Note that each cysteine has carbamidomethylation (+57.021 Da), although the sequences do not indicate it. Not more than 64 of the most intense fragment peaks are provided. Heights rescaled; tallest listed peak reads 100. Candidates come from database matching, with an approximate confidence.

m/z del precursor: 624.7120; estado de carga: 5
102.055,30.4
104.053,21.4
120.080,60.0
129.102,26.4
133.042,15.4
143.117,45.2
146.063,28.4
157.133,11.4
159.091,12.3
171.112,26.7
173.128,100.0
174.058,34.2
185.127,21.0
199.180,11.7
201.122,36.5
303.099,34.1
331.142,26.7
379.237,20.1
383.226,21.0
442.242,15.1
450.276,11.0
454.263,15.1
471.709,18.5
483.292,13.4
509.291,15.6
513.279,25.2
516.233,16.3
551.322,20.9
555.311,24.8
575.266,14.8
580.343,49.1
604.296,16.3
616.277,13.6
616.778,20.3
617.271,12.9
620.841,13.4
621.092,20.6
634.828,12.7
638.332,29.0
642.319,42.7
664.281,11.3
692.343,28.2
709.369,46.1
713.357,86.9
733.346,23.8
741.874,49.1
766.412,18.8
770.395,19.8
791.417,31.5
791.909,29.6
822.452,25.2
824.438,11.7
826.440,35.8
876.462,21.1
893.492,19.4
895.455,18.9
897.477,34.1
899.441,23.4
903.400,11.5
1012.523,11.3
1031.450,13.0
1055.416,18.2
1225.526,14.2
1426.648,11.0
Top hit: SLFNRMDFEDLGLVVDWDHHLPPPAAK
Confidence: fairly confident, 90%
Alternatives: n/a
Chemical formula: C143H211N37O40S; Theoretical neutral mass: 3118.5335 Da; Error: -3.2 ppm; Explained intensity: 30%; Bond coverage: 8 of 26; Protein's organism: Homo sapiens; Precursor neutral mass: 3118.524 Da
Identified fragments:
mz,ion
483.292,y5
580.343,y6
634.828,y11^2+
692.343,y12^2+
741.874,y13^2+
791.417,y14^2+
876.462,y16^2+
201.122,b2
129.102,y1-H2O
173.128,a2
102.055,imm(E)
104.053,imm(M)
120.080,imm(F)
159.091,imm(W)

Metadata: Biological source: Homo sapiens. Sample details: extract: whole proteome; method: triplex SILAC (light/medium/heavy), basic reversed-phase fractionation, Q Exactive; silac mix: light lenalidomide 1 uM, medium lenalidomide 10 uM, heavy DMSO; fraction: 21. Proteins were digested with trypsin. Method used for fragmentation: HCD.